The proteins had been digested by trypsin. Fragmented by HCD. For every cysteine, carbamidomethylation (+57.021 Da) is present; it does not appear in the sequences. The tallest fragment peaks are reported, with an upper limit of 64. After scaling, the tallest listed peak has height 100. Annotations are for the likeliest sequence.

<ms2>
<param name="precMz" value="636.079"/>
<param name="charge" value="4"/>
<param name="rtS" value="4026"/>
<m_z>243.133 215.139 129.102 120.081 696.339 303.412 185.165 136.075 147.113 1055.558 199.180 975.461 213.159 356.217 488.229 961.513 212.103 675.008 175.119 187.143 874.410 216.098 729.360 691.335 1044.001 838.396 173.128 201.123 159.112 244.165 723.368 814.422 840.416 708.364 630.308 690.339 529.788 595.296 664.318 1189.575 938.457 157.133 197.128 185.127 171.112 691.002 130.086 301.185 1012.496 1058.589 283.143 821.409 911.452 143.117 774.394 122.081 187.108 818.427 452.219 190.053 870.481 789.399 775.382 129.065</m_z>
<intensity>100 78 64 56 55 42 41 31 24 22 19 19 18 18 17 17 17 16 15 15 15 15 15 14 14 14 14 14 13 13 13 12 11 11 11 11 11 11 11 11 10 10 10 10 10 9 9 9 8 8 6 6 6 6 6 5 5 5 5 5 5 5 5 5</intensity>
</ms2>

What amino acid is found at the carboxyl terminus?
It is lysine (K).

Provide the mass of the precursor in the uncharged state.
Taking the proton mass 1.00728 off the m/z and then multiplying by 4 gives 2540.287 Da.

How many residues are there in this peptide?
23 residues in total.

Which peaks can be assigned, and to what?
147.113: y1; 452.219: y4; 723.368: y7; 838.396: y8; 975.461: y9; 488.229: y9²⁺; 1189.575: y11; 595.296: y11²⁺; 874.410: y16²⁺; 938.457: y17²⁺; 1044.001: y19²⁺; 696.339: y19³⁺; 729.360: y20³⁺; 243.133: b2; 356.217: b3; 129.102: y1-H2O; 130.086: y1-NH3; 774.394: y8-CH4SO; 911.452: y9-CH4SO; 215.139: a2

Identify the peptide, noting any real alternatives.
IEIVPNKDDNTLTIHDTGIGM[Oxidation]TK (confidence 0.99)

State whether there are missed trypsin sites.
Missed cleavages: 1; C-terminal to K7.

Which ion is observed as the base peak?
The ion b2 accounts for m/z 243.133: the first 2 residues (IE), charge 1+.

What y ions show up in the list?
y1, y4, y7, y8, y9, y11, y16, y17, y19 and y20.

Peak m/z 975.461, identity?
The ion y9 accounts for m/z 975.461: the last 9 residues (HDTGIGMTK), charge 1+.